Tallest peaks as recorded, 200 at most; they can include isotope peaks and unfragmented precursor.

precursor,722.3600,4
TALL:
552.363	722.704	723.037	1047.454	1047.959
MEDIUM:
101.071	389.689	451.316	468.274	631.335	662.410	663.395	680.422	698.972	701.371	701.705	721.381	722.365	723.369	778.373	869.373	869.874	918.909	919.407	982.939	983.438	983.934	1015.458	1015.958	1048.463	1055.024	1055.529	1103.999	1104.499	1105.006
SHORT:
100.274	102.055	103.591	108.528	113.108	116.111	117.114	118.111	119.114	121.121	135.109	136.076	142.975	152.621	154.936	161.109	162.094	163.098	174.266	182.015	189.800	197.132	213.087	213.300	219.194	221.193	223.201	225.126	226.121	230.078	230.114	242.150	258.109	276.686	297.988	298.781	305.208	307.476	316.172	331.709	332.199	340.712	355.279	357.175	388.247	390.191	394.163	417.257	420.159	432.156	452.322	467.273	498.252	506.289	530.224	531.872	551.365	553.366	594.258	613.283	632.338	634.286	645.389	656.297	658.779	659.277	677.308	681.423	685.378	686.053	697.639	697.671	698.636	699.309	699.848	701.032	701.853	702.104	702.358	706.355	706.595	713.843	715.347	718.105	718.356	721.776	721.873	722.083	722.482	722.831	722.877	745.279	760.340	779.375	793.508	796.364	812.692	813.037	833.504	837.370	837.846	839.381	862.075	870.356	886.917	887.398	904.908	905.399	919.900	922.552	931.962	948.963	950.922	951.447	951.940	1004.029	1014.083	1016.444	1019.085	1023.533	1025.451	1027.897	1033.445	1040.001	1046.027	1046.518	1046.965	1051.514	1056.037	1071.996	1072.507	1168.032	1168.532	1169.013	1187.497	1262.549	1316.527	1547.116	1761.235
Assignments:
1047.959,b14++ M+1
552.363,y2
1047.454,b14++
451.316,y1
680.422,y3
631.335,b2
1048.463,b14++ M+2
919.407,b12++ M+1
918.909,b12++
982.939,b13++
1104.499,b15++ M+1
869.874,b11++ M+1
983.438,b13++ M+1
869.373,b11++
778.373,b3
468.274,b1
1103.999,b15++
663.395,y3-NH3
1055.024,y15++
1055.529,y15++ M+1
1105.006,b15++ M+2
101.071,imm Q
662.410,y3-H2O
983.934,b13++ M+2
136.076,imm Y
553.366,y2 M+1
331.709,y3-H2O++
1046.518,y15-NH3++
681.423,y3 M+1
793.508,y4
258.109,int(QE)
632.338,b2 M+1
779.375,b3 M+1
1168.032,b16++
718.105,prec-NH3++++
117.114,reporter ion
118.111,reporter ion
922.552,y5
276.686,y2++
213.087,int(PD)
718.356,prec-NH3++++ M+1
242.150,int(LQ)
1168.532,b16++ M+1
113.108,reporter ion
121.121,reporter ion
452.322,y1 M+1
1056.037,y15++ M+2
332.199,y3-NH3++
1046.027,y15-H2O++
706.355,prec-CH4SO++++
102.055,imm E
340.712,y3++
116.111,reporter ion
357.175,int(VQE)
760.340,b9++
230.114,int(QT)
388.247,y4-H2O++
119.114,reporter ion
Suggested sequence: [iTRAQ8plex]-YYM[Oxidation]PDEEDRAM[Oxidation]VQELQTK[iTRAQ8plex] - almost certain, 99%
Molecular formula: C110[13C]14H196N30[15N]2O42S2
Monoisotopic mass: 2885.4037 Da
Precursor error: +2.5 ppm
Backbone bonds with an ion: 11 of 17
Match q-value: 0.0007
Source protein: Gfo/Idh/MocA-like oxidoreductase N-terminal domain-containing protein (PHATRDRAFT_49287, B7GA38)
Protein positions: 1090-1107
Neutral mass: 2885.411 Da
Order not shown by the fragments: P4-R9, A10-M11

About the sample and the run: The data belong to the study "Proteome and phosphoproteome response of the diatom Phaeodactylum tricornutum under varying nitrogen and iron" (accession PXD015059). The sample was taken from Phaeodactylum tricornutum. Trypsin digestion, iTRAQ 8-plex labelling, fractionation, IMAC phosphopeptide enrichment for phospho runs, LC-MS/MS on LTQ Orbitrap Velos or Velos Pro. Conditions of this sample: material: cells. Digested with trypsin. Note that the instrument was LTQ Orbitrap Velos.